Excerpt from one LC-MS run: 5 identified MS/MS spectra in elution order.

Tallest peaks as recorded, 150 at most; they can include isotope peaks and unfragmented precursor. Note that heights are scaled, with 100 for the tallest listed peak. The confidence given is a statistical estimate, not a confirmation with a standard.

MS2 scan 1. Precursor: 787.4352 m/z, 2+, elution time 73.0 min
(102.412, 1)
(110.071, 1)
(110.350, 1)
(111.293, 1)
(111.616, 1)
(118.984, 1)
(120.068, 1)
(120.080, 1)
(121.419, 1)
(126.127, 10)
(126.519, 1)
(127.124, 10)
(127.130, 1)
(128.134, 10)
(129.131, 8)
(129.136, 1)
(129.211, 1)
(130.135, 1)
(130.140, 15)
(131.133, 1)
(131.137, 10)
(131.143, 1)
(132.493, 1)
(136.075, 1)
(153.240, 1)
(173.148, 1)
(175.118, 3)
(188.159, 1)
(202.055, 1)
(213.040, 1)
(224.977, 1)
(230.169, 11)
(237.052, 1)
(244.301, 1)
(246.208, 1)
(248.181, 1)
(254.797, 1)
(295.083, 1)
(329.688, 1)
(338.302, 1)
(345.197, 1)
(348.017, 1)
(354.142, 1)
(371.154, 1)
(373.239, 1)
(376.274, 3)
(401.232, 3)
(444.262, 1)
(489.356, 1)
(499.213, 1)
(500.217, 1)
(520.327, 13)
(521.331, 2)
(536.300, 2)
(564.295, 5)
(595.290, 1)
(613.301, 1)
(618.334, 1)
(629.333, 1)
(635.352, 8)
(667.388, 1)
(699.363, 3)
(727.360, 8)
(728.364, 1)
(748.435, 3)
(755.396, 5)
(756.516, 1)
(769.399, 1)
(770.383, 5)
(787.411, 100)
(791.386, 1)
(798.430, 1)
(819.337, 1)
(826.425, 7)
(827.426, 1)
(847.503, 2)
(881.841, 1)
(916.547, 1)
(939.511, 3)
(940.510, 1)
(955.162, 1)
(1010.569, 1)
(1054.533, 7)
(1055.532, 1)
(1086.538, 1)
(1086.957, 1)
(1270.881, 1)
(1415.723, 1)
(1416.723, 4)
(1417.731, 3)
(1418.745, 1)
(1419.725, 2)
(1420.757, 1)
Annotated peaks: {"376.27": "y1", "520.33": "y3", "635.35": "y4", "748.44": "y5", "847.50": "y6", "1010.57": "y7", "401.23": "b2", "564.30": "b3", "727.36": "b4", "826.43": "b5", "939.51": "b6", "1054.53": "b7", "373.24": "a2", "536.30": "a3", "699.36": "a4", "798.43": "a5", "136.08": "immonium Y", "230.17": "intact tag", "126.13": "reporter ion", "127.12": "reporter ion", "127.13": "reporter ion", "128.13": "reporter ion", "129.13": "reporter ion", "129.14": "reporter ion", "130.14": "reporter ion", "130.14": "reporter ion", "131.13": "reporter ion", "131.14": "reporter ion", "131.14": "reporter ion", "521.33": "y3 isotope", "728.36": "b4 isotope", "827.43": "b5 isotope", "940.51": "b6 isotope", "1055.53": "b7 isotope"}
Interpretation: [+229.1629]-GNYYVIN[+0.9840]GSK[+229.1629] (0.99)
PTMs: a TMT 6/10/11-plex tag on the N-terminus, deamidation on N7 and a TMT 6/10/11-plex tag on K10; Formula: C66[13C]8H114N14[15N]2O21; Protein: Short/branched chain specific acyl-CoA dehydrogenase, mitochondrial (ACADSB, A0ABI7X857); Taxon: Felis catus

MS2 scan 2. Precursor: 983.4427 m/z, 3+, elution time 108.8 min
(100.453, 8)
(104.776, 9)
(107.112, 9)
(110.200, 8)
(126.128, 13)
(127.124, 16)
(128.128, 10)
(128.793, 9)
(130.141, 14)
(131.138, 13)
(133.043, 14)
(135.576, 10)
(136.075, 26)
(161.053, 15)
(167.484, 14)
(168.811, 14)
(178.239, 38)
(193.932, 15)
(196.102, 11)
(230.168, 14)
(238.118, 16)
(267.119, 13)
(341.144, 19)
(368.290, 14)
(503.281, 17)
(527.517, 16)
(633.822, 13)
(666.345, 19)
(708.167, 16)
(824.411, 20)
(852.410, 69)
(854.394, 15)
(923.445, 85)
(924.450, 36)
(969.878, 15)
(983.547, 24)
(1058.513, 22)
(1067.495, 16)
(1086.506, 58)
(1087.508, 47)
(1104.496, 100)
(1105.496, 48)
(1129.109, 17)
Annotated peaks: {"1104.50": "y9", "503.28": "b2", "666.35": "b3", "852.41": "b5", "923.45": "b6", "1086.51": "b7", "824.41": "a5", "1058.51": "a7", "133.04": "immonium C(cam)", "136.08": "immonium Y", "230.17": "intact tag", "126.13": "reporter ion", "127.12": "reporter ion", "128.13": "reporter ion", "130.14": "reporter ion", "131.14": "reporter ion", "924.45": "b6 isotope", "1087.51": "b7 isotope", "1105.50": "y9 isotope"}
Interpretation: [+229.1629]-C[+57.0215]LYGEAYPSC[+57.0215]SPGTAPTAEEELC[+57.0215]R isolated at M+1 (0.90)
PTMs: a TMT 6/10/11-plex tag on the N-terminus, carbamidomethylation on C1, carbamidomethylation on C10 and carbamidomethylation on C23; Formula: C121[13C]4H192N31[15N]O44S3; Protein: Wolframin ER transmembrane glycoprotein (WFS1, A0ABI7Y786); Taxon: Felis catus

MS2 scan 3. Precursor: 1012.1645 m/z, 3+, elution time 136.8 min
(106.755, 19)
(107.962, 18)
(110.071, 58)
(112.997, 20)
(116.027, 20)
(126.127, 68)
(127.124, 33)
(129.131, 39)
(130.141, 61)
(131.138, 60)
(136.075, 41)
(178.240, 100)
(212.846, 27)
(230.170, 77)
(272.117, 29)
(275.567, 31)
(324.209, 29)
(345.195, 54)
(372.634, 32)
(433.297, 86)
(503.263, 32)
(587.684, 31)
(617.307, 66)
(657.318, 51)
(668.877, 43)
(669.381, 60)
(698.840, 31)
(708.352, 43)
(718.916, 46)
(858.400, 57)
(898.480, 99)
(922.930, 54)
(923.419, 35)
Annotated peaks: {"433.30": "y2", "708.35": "y4", "345.20": "b1", "503.26": "b3", "617.31": "b4", "898.48": "b7", "657.32": "b10++", "858.40": "b14++", "922.93": "b15++", "698.84": "b11-H2O++", "110.07": "immonium H", "136.08": "immonium Y", "230.17": "intact tag", "126.13": "reporter ion", "127.12": "reporter ion", "129.13": "reporter ion", "130.14": "reporter ion", "131.14": "reporter ion"}
Interpretation: [+229.1629]-N[+0.9840]ASNPLAHYDTTAEEILQQC[+57.0215]DGK[+229.1629] (0.90)
PTMs: a TMT 6/10/11-plex tag on the N-terminus, deamidation on N1, carbamidomethylation on C20 and a TMT 6/10/11-plex tag on K23; Formula: C123[13C]8H206N32[15N]2O46S; Protein: Cystathionine beta-synthase (CBS, A0ABI7ZK01); Taxon: Felis catus

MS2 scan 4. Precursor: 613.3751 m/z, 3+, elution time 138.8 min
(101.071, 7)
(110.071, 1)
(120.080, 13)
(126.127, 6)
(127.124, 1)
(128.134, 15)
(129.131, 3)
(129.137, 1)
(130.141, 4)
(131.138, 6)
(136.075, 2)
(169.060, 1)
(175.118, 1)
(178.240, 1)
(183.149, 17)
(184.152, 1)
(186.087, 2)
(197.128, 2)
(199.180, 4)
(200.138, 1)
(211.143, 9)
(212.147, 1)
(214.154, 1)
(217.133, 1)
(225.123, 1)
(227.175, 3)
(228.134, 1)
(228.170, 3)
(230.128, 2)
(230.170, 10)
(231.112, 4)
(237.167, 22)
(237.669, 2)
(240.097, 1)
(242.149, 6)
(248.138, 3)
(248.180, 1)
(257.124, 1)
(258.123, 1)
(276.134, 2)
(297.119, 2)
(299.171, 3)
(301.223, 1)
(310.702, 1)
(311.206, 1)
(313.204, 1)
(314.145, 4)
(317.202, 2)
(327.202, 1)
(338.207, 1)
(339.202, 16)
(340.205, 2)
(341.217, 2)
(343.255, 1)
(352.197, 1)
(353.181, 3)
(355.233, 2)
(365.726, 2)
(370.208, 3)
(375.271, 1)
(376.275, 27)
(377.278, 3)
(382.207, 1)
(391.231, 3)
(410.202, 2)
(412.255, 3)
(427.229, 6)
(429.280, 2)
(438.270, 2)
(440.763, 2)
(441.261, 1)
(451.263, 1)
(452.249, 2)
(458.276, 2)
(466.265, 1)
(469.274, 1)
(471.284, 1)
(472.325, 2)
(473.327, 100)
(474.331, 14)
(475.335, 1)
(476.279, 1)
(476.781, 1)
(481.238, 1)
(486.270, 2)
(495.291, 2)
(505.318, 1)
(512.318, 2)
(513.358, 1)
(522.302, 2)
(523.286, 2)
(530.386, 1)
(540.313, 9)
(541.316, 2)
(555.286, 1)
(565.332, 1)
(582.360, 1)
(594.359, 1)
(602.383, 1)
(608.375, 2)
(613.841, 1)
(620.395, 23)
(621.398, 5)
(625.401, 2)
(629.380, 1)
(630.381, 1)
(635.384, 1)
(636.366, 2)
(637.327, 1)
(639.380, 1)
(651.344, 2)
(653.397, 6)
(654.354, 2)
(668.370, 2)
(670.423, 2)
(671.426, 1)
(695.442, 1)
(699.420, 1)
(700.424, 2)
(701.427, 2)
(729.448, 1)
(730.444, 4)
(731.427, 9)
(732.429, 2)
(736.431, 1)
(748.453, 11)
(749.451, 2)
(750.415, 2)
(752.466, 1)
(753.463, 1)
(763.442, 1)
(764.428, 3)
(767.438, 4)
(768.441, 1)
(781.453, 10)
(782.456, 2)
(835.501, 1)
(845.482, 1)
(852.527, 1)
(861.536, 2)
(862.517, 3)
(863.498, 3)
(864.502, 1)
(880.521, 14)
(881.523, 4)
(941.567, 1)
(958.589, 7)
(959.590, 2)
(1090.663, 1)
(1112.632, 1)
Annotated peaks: {"376.28": "y1", "473.33": "y2", "237.17": "y2++", "620.40": "y3", "310.70": "y3++", "748.45": "y4", "861.54": "y5", "958.59": "y6", "227.18": "b2", "412.26": "b4", "540.31": "b5", "653.40": "b6", "781.45": "b7", "880.52": "b8", "1090.66": "b10", "602.38": "y3-H2O", "730.44": "y4-H2O", "731.43": "y4-NH3", "941.57": "y6-NH3", "471.28": "y6-NH3++", "522.30": "b5-H2O", "523.29": "b5-NH3", "635.38": "b6-H2O", "636.37": "b6-NH3", "763.44": "b7-H2O", "764.43": "b7-NH3", "862.52": "b8-H2O", "863.50": "b8-NH3", "199.18": "a2", "512.32": "a5", "625.40": "a6", "753.46": "a7", "852.53": "a8", "183.15": "internal PI-CO", "186.09": "internal GQ", "197.13": "internal VP", "200.14": "internal QV-CO", "211.14": "internal PI", "214.15": "internal QI-CO", "228.13": "internal QV", "242.15": "internal QI", "248.14": "internal QF-CO", "257.12": "internal QQ", "276.13": "internal QF", "299.17": "internal LGQ", "314.15": "internal GQQ", "339.20": "internal PIQ", "341.22": "internal IQV", "370.21": "internal QQI", "427.23": "internal LGQQ", "438.27": "internal IQVP", "469.27": "internal QIQV", "486.27": "internal PIQF", "101.07": "immonium Q", "120.08": "immonium F", "230.17": "intact tag", "126.13": "reporter ion", "127.12": "reporter ion", "128.13": "reporter ion", "129.13": "reporter ion", "129.14": "reporter ion", "130.14": "reporter ion", "131.14": "reporter ion", "184.15": "internal PI-CO isotope", "212.15": "internal PI isotope", "237.67": "y2++ isotope", "340.21": "internal PIQ isotope", "377.28": "y1 isotope", "474.33": "y2 isotope", "475.34": "y2 2nd isotope", "541.32": "b5 isotope", "621.40": "y3 isotope", "732.43": "y4-NH3 isotope", "749.45": "y4 isotope", "782.46": "b7 isotope", "864.50": "b8-NH3 isotope", "881.52": "b8 isotope", "959.59": "y6 isotope"}
Interpretation: LLGQQIQVPIQFPK[+229.1629] (0.99)
PTMs: a TMT 6/10/11-plex tag on K14; Formula: C84[13C]4H145N20[15N]O21; Protein: DSBA-like thioredoxin domain-containing protein (GSTK1, A0ABI7Y9V5); Taxon: Felis catus

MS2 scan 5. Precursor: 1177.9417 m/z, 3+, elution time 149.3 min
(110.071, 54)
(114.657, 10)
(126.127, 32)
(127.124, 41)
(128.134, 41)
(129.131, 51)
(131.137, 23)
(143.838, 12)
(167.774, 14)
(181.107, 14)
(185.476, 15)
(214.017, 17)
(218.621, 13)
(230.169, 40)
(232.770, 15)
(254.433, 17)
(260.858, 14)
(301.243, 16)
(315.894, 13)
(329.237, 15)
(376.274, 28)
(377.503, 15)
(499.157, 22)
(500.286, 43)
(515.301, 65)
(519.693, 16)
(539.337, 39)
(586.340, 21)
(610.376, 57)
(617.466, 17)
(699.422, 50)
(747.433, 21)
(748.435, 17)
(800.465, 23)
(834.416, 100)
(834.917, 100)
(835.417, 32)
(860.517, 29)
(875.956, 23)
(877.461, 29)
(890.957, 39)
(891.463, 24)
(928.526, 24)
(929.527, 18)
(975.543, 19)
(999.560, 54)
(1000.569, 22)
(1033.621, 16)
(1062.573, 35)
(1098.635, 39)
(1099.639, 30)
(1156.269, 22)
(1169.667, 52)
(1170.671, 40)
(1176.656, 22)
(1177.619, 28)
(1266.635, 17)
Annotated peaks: {"376.27": "y1", "539.34": "y2", "610.38": "y3", "747.43": "y4", "860.52": "y5", "975.54": "y6", "1062.57": "y7", "329.24": "b1", "515.30": "b3", "586.34": "b4", "699.42": "b5", "800.47": "b6", "928.53": "b7", "999.56": "b8", "1098.64": "b9", "1169.67": "b10", "834.42": "b14++", "890.96": "b15++", "301.24": "a1", "499.16": "internal HMDD", "110.07": "immonium H", "230.17": "intact tag", "126.13": "reporter ion", "127.12": "reporter ion", "128.13": "reporter ion", "129.13": "reporter ion", "131.14": "reporter ion", "748.44": "y4 isotope", "834.92": "b14++ isotope", "835.42": "b14++ 2nd isotope", "891.46": "b15++ isotope", "929.53": "b7 isotope", "1000.57": "b8 isotope", "1099.64": "b9 isotope", "1170.67": "b10 isotope"}
Interpretation: [+229.1629]-VADALTQAVAHMDDLPTAM[+15.9949]SALSDLHAYK[+229.1629] isolated at M+2 (0.95)
PTMs: a TMT 6/10/11-plex tag on the N-terminus, oxidation on M19 and a TMT 6/10/11-plex tag on K29; Formula: C148[13C]8H251N37[15N]2O49S2

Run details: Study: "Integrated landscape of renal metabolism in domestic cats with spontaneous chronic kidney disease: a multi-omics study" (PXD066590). Sample origin: Felis catus. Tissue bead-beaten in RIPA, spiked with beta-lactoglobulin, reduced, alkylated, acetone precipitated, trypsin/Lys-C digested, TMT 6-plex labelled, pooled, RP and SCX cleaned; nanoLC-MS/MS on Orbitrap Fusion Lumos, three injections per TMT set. Experimental condition: material: kidney cortex. The digestion used trypsin. The measurements were made on Orbitrap Fusion Lumos.